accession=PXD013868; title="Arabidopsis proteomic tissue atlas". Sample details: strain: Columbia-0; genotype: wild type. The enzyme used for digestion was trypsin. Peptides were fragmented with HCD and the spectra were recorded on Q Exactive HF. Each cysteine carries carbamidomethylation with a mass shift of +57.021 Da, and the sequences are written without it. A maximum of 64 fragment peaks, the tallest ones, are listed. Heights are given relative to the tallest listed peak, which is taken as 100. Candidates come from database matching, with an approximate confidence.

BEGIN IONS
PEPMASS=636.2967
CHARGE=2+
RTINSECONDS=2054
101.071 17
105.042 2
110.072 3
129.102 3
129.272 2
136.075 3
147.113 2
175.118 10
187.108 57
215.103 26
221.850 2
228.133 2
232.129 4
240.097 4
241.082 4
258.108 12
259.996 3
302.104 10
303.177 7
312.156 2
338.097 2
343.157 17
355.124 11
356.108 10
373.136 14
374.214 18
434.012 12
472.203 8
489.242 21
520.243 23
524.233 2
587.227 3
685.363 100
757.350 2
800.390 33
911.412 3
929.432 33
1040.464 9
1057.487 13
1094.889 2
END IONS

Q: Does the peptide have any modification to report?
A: No, there is none to report.

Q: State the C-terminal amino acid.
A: Arginine (R).

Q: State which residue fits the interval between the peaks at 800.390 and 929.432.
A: Gap 129.042: glutamate (E), residue mass 129.043.

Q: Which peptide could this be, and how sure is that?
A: DVQEDPVDAQR
Chance of being right: 99%

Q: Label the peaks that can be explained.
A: 101.071 -> Q immonium, 175.118 -> y1, 187.108 -> a2, 215.103 -> b2, 228.133 -> int VQ, 240.097 -> int QE-H2O, 258.108 -> int QE, 303.177 -> y2, 312.156 -> int DPV, 343.157 -> b3, 355.124 -> int QED-H2O, 373.136 -> int QED, 374.214 -> y3, 472.203 -> b4, 489.242 -> y4, 520.243 -> y9-H2O(2+), 587.227 -> b5, 685.363 -> y6, 800.390 -> y7, 929.432 -> y8, 1040.464 -> y9-NH3, 1057.487 -> y9

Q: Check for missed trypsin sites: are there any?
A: There are none.

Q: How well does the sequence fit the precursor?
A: The error is -0.1 ppm, given a calculated m/z of 636.2968.

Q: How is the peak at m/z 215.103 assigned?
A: Ion b2 is the peak at m/z 215.103: the first 2 residues (DV), charge 1+.